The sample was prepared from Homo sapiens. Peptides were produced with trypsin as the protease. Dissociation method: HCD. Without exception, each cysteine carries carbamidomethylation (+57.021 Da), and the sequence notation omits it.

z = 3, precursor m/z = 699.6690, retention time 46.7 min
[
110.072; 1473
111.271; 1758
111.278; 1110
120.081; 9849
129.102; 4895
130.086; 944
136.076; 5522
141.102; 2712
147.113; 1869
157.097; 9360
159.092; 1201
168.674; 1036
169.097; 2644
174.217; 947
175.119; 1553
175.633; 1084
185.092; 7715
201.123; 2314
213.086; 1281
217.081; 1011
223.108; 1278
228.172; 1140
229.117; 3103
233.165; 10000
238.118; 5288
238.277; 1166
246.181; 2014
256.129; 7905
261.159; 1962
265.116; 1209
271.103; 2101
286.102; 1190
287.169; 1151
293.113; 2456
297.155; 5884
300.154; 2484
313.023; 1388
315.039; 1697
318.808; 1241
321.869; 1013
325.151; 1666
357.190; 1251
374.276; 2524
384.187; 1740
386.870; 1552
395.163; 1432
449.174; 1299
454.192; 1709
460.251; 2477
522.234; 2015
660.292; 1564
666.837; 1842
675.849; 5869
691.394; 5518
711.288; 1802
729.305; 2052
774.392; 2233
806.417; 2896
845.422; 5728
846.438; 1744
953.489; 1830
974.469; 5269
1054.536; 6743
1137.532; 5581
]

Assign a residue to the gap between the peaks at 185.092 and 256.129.
Spacing 71.037 -> alanine (A), residue mass 71.037.

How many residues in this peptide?
Number of residues: 19.

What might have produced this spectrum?
1) SPASETSSPAQTFDWMKVK (99%)

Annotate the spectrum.
120.081	imm. F
129.102	y1-H2O
130.086	y1-NH3
141.102	int(PA-CO)
147.113	y1
157.097	a2
159.092	imm. W
169.097	int(PA)
185.092	b2
217.081	int(SE)
228.172	y2-H2O
238.118	b3-H2O
246.181	y2
256.129	b3
297.155	int(PAQ)
325.151	b4-H2O
374.276	y3
384.187	int(SPAQ)
454.192	b5-H2O
666.837	y11-H2O++
675.849	y11++
691.394	y5
729.305	b8-H2O
806.417	y6
953.489	y7
1054.536	y8

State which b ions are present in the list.
b2 and b3.

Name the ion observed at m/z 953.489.
The signal at m/z 953.489 is annotated y7: the last 7 residues (FDWMKVK), charge 1+.